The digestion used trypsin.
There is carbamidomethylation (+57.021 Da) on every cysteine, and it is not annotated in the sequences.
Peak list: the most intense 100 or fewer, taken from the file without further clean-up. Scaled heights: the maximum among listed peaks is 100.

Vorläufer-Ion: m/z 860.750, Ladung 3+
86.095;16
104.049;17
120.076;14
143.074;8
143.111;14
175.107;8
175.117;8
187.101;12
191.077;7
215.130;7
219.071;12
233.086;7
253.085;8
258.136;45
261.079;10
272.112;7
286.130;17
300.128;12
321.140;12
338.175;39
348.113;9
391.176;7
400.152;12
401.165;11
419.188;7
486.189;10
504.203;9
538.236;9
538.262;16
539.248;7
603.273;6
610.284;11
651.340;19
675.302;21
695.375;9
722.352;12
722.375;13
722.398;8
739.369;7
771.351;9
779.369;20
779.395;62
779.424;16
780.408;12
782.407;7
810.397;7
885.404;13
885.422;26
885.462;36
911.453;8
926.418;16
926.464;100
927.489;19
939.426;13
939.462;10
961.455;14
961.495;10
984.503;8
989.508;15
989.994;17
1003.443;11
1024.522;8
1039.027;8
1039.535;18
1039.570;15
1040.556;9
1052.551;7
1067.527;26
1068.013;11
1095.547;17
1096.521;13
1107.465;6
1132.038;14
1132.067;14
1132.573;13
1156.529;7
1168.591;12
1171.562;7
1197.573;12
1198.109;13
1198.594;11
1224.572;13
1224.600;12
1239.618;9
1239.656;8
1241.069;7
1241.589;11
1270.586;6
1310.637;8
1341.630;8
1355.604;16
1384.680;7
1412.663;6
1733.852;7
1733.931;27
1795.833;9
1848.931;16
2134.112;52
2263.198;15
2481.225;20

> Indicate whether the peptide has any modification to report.
No, nothing to report.

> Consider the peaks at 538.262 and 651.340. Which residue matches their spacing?
Difference 113.078, in line with leucine or isoleucine (L/I) (residue mass 113.084).

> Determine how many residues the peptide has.
Peptide length = 24 residues.

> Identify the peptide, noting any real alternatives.
VSMEGVEDRPGIAAEIFGALAEYR
Assignment confidence: 0.99

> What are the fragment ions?
86.10 is imm. L/I, 104.05 is imm. M, 175.12 is y1, 338.18 is y2, 401.17 is int GVED, 486.19 is b5-H2O, 504.20 is b5, 538.26 is y4, 603.27 is b6, 651.34 is y5, 722.38 is y6, 771.35 is b15 2+, 779.40 is y7, 926.46 is y8, 989.51 is y18 2+, 1003.44 is b9, 1039.03 is y19 2+, 1039.54 is y19 2+ isotope, 1039.57 is y9, 1067.53 is y20 2+, 1132.07 is y21 2+, 1132.57 is y21 2+ isotope, 1168.59 is y10, 1197.57 is y22 2+, 1239.62 is y11, 1241.07 is y23 2+, 1270.59 is b12, 1310.64 is y12, 1341.63 is b13, 1384.68 is a14, 1412.66 is b14, 1733.93 is y16, 1848.93 is y17, 2134.11 is y20, 2481.23 is y23

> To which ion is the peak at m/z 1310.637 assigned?
Peak at m/z 1310.637, assigned y12: the last 12 residues (AAEIFGALAEYR), charge 1+.

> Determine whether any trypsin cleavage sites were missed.
Zero.